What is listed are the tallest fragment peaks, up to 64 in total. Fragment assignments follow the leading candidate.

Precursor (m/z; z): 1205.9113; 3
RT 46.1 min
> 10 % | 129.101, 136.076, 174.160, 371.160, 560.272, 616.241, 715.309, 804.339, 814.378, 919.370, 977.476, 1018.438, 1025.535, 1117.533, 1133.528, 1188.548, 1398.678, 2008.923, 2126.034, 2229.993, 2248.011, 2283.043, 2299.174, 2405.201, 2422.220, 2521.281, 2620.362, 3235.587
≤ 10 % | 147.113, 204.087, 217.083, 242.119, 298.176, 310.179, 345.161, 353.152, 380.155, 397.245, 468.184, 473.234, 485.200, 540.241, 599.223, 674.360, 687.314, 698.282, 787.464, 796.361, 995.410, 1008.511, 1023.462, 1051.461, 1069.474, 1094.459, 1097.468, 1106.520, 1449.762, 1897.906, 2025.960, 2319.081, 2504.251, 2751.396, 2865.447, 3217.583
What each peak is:
  147.113 y1+
  310.179 y2+
  473.234 y3+
  560.272 y4+
  804.339 y6+
  919.370 y7+
  1018.438 y8+
  1188.548 y10+
  1398.678 y12+
  2126.034 y19+
  217.083 b2+
  1094.459 b10+
  129.101 y1-H2O+
  2008.923 y18-H2O+
  2405.201 y22-H2O+
  2504.251 y23-H2O+
  298.176 int VPT
  345.161 int NMV
  397.245 int VVPT
  485.200 int PGSEN
  616.241 int PGSENM
  136.076 Y immonium
Top candidate: TDYPGSENMVVPTVVQGNSNKPIAVVDEDSYYK
Probability correct: 0.90
Competing matches: n/a
Precursor mass error: +0.9 ppm
Cleavages seen: 12 of 32
Observed mass: 3614.712 Da
Order not shown by the fragments: T1-D2, Y3-V10, V11-V14, V15-K21, P22-I23, A24-V25, E28-D29

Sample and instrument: Enzymatic digestion was performed using trypsin.